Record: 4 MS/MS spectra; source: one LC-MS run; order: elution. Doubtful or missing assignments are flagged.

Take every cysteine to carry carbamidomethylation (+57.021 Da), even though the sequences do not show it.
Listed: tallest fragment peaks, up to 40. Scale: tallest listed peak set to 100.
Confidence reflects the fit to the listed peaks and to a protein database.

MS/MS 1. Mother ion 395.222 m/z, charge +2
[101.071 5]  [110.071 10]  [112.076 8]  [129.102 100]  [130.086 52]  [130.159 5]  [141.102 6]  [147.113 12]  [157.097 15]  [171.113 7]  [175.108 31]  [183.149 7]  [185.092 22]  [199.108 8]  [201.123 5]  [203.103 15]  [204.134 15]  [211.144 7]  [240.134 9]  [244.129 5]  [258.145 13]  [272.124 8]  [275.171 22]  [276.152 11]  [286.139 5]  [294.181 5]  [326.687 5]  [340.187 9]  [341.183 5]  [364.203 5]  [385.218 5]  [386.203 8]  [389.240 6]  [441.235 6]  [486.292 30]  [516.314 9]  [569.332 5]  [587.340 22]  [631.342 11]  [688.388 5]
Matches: {"TTTPLEK": "firm, 99%"}
Ion assignments: y1 at 147.113, y2 at 276.152, y3 at 389.240, y4 at 486.292, y5 at 587.340, y6 at 688.388, b2 at 203.103, y1-H2O at 129.102, y1-NH3 at 130.086, y2-H2O at 258.145, y5-H2O at 569.332, b2-H2O at 185.092, b3-H2O at 286.139, a2 at 175.108, int(TP-CO) at 171.113, int(PL-CO) at 183.149, int(TP) at 199.108, int(PL) at 211.144, int(PLE) at 340.187, int(TPLE) at 441.235

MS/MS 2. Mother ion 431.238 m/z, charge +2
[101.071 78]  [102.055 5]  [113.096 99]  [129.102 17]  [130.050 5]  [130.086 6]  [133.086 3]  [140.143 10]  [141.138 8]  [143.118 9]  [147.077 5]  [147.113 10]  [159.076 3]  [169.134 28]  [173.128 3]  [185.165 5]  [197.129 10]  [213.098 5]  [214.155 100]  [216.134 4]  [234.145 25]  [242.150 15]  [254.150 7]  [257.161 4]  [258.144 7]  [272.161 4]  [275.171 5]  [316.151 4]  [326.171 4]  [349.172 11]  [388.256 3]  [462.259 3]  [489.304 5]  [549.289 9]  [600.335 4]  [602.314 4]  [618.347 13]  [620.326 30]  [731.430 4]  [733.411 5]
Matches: not identified

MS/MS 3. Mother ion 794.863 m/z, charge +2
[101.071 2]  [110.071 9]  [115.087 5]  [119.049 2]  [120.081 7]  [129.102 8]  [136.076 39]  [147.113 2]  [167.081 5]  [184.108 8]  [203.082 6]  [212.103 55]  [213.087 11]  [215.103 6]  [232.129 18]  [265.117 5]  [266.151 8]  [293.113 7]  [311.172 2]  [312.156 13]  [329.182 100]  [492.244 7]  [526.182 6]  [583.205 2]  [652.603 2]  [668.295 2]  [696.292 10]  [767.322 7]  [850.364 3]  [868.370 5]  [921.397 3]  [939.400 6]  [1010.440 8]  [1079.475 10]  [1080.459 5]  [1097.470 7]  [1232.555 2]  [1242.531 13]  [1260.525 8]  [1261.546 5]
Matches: {"NNHCGIATAASYPNV": "firm, 99%"}
Ion assignments: y2 at 232.129, y3 at 329.182, y4 at 492.244, b4 at 526.182, b5 at 583.205, b6 at 696.292, b7 at 767.322, b8 at 868.370, b9 at 939.400, b10 at 1010.440, b11 at 1097.470, b12 at 1260.525, y2-NH3 at 215.103, y3-H2O at 311.172, y3-NH3 at 312.156, b8-H2O at 850.364, b9-H2O at 921.397, b11-H2O at 1079.475, b11-NH3 at 1080.459, b12-H2O at 1242.531, a6 at 668.295, int(PN-CO) at 184.108, int(PN) at 212.103, immonium H at 110.071, immonium Y at 136.076

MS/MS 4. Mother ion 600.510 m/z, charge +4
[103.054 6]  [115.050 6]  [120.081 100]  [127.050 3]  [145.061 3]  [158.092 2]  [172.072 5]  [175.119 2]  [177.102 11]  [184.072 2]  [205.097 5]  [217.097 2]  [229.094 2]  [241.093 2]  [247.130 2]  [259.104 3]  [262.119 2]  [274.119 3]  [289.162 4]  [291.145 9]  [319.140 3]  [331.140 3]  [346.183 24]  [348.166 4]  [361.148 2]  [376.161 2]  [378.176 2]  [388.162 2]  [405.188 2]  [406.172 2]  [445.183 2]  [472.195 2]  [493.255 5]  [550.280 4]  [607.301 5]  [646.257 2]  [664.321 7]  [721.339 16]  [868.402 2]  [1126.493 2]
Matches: {"GGGFGGGSSFGGGSGFSGGGFGGGGFGGGR": "good, 90%"}
Ion assignments: y1 at 175.119, y3 at 289.162, y4 at 346.183, y5 at 493.255, y5 2+ at 247.130, y6 at 550.280, y7 at 607.301, y8 at 664.321, y9 at 721.339, y10 at 868.402, y14 at 1126.493, b2 at 115.050, b3 at 172.072, b4 at 319.140, b5 at 376.161, y1-NH3 at 158.092, b7-H2O at 472.195, b9-H2O at 646.257, a4 at 291.145, a5 at 348.166, int(GS-H2O) at 127.050, int(GS) at 145.061, int(GF-CO) at 177.102, int(GF) at 205.097, int(GGGG) at 229.094, int(GGGS) at 259.104, int(GGF) at 262.119, immonium F at 120.081

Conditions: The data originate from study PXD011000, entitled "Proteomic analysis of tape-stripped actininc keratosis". The origin of the sample is Homo sapiens. Tape-stripped stratum corneum; RapiGest extraction with sonication and heating, TCEP reduction, iodoacetamide alkylation, trypsin digestion, Oasis HLB desalting; label-free LC-MS/MS on Q Exactive. Sample conditions: material: skin stratum corneum (tape strip); clinical group: normal skin. Proteins were subjected to digestion with trypsin. Which instrument and fragmentation? Q Exactive and HCD.